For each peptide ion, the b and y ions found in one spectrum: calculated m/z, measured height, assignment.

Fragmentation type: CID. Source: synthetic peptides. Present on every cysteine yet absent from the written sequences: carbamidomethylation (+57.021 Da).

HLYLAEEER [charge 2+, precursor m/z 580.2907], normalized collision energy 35
175.119 ... 2 (y1)
251.150 ... 40 (b2)
304.162 ... 12 (y2)
364.192 ... 1 (b6(2+))
414.214 ... 9 (b3)
433.204 ... 5 (y3)
511.761 ... 1 (y8(2+))
527.298 ... 8 (b4)
562.247 ... 7 (y4)
598.335 ... 3 (b5)
633.284 ... 17 (y5)
727.377 ... 4 (b6)
746.368 ... 25 (y6)
856.420 ... 13 (b7)
909.431 ... 100 (y7)
985.463 ... 2 (b8)
1022.515 ... 16 (y8)

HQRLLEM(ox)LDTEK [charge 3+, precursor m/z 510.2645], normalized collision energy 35
147.113 ... 3 (y1)
189.105 ... 1 (y3(2+))
211.617 ... 2 (b3(2+))
246.619 ... 1 (y4(2+))
266.125 ... 4 (b2)
268.159 ... 3 (b4(2+))
276.155 ... 3 (y2)
303.161 ... 2 (y5(2+))
324.701 ... 8 (b5(2+))
376.678 ... 2 (y6(2+))
377.203 ... 40 (y3)
389.222 ... 11 (b6(2+))
422.226 ... 4 (b3)
441.200 ... 3 (y7(2+))
462.740 ... 11 (b7(2+))
492.230 ... 42 (y4)
497.742 ... 7 (y8(2+))
519.282 ... 7 (b8(2+))
535.310 ... 3 (b4)
576.795 ... 100 (b9(2+))
605.314 ... 7 (y5)
627.319 ... 18 (b10(2+))
632.334 ... 20 (y10(2+))
648.394 ... 5 (b5)
691.840 ... 49 (b11(2+))
696.364 ... 72 (y11(2+))
752.349 ... 5 (y6)
777.437 ... 7 (b6)
881.392 ... 2 (y7)
924.472 ... 1 (b7)
994.476 ... 1 (y8)
1037.556 ... 1 (b8)
1107.560 ... 1 (y9)
1152.583 ... 1 (b9)
1263.661 ... 1 (y10)